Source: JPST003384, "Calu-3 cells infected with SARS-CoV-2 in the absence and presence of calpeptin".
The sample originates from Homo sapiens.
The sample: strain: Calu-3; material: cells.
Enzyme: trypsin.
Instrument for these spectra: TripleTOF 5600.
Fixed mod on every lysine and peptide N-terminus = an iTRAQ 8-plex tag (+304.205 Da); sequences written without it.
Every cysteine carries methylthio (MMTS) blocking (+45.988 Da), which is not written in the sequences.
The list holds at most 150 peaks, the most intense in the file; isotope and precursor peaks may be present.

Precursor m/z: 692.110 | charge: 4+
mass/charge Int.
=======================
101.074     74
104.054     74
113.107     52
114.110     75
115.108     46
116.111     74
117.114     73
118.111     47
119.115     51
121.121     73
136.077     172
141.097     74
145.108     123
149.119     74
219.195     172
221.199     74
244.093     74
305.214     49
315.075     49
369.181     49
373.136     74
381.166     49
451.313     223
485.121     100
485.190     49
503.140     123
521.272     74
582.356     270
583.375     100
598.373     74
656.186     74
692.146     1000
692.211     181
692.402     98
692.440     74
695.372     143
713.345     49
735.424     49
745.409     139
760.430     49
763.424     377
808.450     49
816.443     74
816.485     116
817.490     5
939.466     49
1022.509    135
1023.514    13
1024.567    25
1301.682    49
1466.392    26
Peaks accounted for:
* 451.313 = y1+
* 582.356 = y2+
* 745.409 = y3+
* 816.443 = y4+
* 1301.682 = y8+
* 763.424 = b4+
* 1022.509 = b6+
* 521.272 = y6-NH3++
* 244.093 = internal-NE
* 373.136 = internal-NEE
* 104.054 = imm. M
* 136.077 = imm. Y
* 305.214 = whole tag
* 113.107 = reporter
* 114.110 = reporter
* 115.108 = reporter
* 116.111 = reporter
* 117.114 = reporter
* 118.111 = reporter
* 119.115 = reporter
* 121.121 = reporter
* 1023.514 = b6+ M+1
Possible peptides: {"TDLEMQIESLNEELAYMK": "high"}
Modified residues: only the fixed ones
Monoisotopic mass: 2764.4124 Da
Bond coverage: 7 of 17
Stretches of unproven order: T1-E4, M5-Q6, I7-L10, N11-L14